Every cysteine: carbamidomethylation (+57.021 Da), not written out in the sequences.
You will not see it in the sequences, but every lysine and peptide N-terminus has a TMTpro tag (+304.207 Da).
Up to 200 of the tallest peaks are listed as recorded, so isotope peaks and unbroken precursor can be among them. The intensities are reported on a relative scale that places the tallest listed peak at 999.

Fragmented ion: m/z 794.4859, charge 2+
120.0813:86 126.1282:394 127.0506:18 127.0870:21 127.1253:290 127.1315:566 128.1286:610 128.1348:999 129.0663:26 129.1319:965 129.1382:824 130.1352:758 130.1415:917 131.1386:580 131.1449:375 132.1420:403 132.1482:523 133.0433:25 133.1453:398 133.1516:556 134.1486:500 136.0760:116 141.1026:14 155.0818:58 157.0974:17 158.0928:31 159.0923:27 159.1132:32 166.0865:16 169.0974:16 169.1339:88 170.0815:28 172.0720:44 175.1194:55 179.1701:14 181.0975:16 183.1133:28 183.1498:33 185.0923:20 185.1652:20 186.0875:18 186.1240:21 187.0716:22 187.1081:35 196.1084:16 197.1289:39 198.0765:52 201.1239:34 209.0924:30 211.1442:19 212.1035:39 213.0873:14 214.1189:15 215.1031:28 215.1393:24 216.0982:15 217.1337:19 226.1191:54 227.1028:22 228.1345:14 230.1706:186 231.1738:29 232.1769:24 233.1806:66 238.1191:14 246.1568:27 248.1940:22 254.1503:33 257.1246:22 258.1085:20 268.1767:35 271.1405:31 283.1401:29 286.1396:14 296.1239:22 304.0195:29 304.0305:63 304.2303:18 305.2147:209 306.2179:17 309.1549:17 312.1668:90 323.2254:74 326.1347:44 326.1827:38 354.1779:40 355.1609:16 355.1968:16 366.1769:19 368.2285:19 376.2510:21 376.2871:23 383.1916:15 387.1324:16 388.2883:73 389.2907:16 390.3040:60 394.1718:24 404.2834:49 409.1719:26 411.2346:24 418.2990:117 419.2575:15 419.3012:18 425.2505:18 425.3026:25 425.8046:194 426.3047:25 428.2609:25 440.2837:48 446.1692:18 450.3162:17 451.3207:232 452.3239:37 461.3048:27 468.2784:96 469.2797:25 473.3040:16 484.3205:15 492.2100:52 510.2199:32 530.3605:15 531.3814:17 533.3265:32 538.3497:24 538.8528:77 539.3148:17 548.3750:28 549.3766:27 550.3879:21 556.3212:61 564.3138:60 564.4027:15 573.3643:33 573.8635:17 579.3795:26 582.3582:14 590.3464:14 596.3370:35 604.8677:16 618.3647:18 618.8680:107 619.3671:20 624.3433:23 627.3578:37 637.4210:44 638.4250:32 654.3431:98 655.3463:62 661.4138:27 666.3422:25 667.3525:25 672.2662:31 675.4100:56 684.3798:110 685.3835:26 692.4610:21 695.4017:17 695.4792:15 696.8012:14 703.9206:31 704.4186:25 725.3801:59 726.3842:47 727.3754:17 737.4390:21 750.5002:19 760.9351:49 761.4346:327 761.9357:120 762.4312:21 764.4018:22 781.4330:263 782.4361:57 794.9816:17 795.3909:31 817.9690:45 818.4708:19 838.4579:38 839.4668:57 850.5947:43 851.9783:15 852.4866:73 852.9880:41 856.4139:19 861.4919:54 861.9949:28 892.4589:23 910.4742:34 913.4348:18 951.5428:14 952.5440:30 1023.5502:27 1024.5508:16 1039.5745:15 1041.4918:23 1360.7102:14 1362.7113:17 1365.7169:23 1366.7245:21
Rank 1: YADALLSVK
Conf.: probable
Next best: -
PTMs: only the fixed ones | Elemental formula: C61[13C]14H124N12[15N]4O20 | Precursor mass error: +2.7 ppm | Explained intensity: 64% | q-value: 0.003 | Observed mass: 1586.957 Da
Fragment ions: 126.13 tag reporter, 127.13 tag reporter, 127.13 tag reporter, 128.13 tag reporter, 128.13 tag reporter, 129.13 tag reporter, 129.14 tag reporter, 130.14 tag reporter, 130.14 tag reporter, 131.14 tag reporter, 131.14 tag reporter, 132.14 tag reporter, 132.15 tag reporter, 133.15 tag reporter, 133.15 tag reporter, 134.15 tag reporter, 136.08 immonium Y, 305.21 whole tag, 306.22 whole tag isotope, 440.28 a1, 451.32 y1, 452.32 y1 isotope, 468.28 b1, 469.28 b1 isotope, 539.31 b2, 550.39 y2, 637.42 y3, 638.43 y3 isotope, 654.34 b3, 655.35 b3 isotope, 725.38 b4, 726.38 b4 isotope, 750.50 y4, 838.46 b5, 951.54 b6

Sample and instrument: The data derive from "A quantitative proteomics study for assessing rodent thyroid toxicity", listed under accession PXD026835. Source species: Rattus norvegicus. Recorded for this sample: strain: Wistar (RjHan:WI), male; material: liver; fraction: 1. Protease for the digest: trypsin. These are HCD spectra acquired on Q Exactive HF.